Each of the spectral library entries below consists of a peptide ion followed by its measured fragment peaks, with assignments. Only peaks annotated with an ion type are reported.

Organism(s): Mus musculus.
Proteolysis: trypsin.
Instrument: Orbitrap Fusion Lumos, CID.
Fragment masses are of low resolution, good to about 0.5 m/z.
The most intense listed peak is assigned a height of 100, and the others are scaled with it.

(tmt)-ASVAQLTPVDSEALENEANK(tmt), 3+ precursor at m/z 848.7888
m=376.27 i=17 "y1"
m=450.84 i=7 "b7++"
m=490.30 i=27 "y2"
m=544.37 i=7 "y3-NH3"
m=561.33 i=31 "y3"
m=686.39 i=11 "b5"
m=690.42 i=11 "y4"
m=705.47 i=10 "b12-H2O++"
m=750.01 i=43 "b13++"
m=787.41 i=12 "y5-NH3"
m=799.49 i=35 "b6"
m=800.47 i=9 "b6 isotope"
m=804.47 i=31 "y5"
m=805.46 i=10 "y5 isotope"
m=806.60 i=19 "b14++"
m=823.02 i=16 "y13++"
m=900.50 i=100 "b7"
m=901.47 i=25 "b7 isotope"
m=916.44 i=11 "y6-NH3"
m=933.43 i=23 "y6"
m=992.69 i=67 "b17++"
m=1028.14 i=16 "b18++"
m=1046.51 i=10 "y7"
m=1096.60 i=12 "b9"
m=1117.52 i=6 "y8"
m=1211.70 i=7 "b10"
m=1427.72 i=9 "b12"
m=1498.77 i=7 "b13"
Confidence in the match: 0.99

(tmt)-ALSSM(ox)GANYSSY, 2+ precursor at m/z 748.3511
m=269.13 i=14 "y2"
m=301.24 i=9 "b1"
m=356.06 i=28 "y3"
m=414.30 i=15 "b2"
m=501.27 i=14 "b3"
m=519.21 i=15 "y4"
m=588.35 i=10 "b4"
m=633.18 i=23 "y5"
m=735.36 i=16 "b5"
m=739.40 i=28 "precursor-H2O++"
m=761.28 i=6 "y7"
m=863.36 i=42 "b7"
m=864.31 i=7 "b7 isotope"
m=977.43 i=46 "b8"
m=995.31 i=11 "y9"
m=1082.32 i=15 "y10"
m=1140.48 i=100 "b9"
m=1141.35 i=18 "b9 isotope"
m=1227.53 i=42 "b10"
m=1228.64 i=9 "b10 isotope"
Confidence in the match: 0.99

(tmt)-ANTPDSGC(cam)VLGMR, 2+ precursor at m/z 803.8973
m=273.21 i=5 "a1"
m=301.23 i=10 "b1"
m=415.31 i=17 "b2"
m=488.28 i=13 "a3"
m=516.28 i=20 "b3"
m=546.37 i=4 "y10++"
m=711.29 i=4 "b5-NH3"
m=728.45 i=95 "b5"
m=729.48 i=15 "b5 isotope"
m=795.13 i=38 "precursor-H2O++"
m=872.31 i=6 "b7"
m=879.39 i=100 "y8"
m=880.36 i=21 "y8 isotope"
m=1032.38 i=10 "b8"
m=1091.47 i=49 "y10"
m=1092.40 i=13 "y10 isotope"
m=1131.47 i=14 "b9"
m=1192.51 i=10 "y11"
m=1244.57 i=14 "b10"
m=1301.58 i=5 "b11"
m=1306.52 i=22 "y12"
m=1307.47 i=5 "y12 isotope"
m=1432.65 i=10 "b12"
Confidence in the match: 0.99